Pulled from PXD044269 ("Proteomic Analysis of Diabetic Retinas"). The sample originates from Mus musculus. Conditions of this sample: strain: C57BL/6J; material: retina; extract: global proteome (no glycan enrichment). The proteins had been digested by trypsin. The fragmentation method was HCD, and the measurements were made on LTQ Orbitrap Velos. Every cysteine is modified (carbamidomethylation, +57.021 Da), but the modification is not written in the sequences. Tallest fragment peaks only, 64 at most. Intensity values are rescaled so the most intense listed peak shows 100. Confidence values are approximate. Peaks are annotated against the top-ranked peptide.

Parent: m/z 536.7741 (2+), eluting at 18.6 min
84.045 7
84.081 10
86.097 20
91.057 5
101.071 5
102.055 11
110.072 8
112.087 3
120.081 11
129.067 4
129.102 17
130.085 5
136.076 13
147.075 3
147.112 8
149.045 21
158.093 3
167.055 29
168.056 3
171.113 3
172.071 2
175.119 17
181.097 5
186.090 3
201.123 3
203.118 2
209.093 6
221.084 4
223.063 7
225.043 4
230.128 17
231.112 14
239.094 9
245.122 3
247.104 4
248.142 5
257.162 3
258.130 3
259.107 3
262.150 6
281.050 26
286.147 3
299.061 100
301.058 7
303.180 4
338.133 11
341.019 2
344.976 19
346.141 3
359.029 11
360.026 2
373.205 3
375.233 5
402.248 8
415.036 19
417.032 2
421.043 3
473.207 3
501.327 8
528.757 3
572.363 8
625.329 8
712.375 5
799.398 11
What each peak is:
y(1)+: 175.119
y(2)+: 303.180
y(3)+: 402.248
b(2)+: 209.093
b(3)+: 338.133
y(1)-NH3+: 158.093
y(2)-NH3+: 286.147
a(1)+: 84.045
a(2)+: 181.097
imm Q: 101.071
imm E: 102.055
imm R-NH3: 112.087
imm Y: 136.076
Interpretation: (-17.03)-QPEYAVVQR 90%
Calculated mass: 1071.5349 Da | Mass error: -1.2 ppm | Share of listed intensity explained: 16% | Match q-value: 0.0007 | From protein: Neuronal cell adhesion molecule (Nrcam, Q810U4) | Location: 545-553 | Residues the ladder does not order: Q1-P2, Y4-V6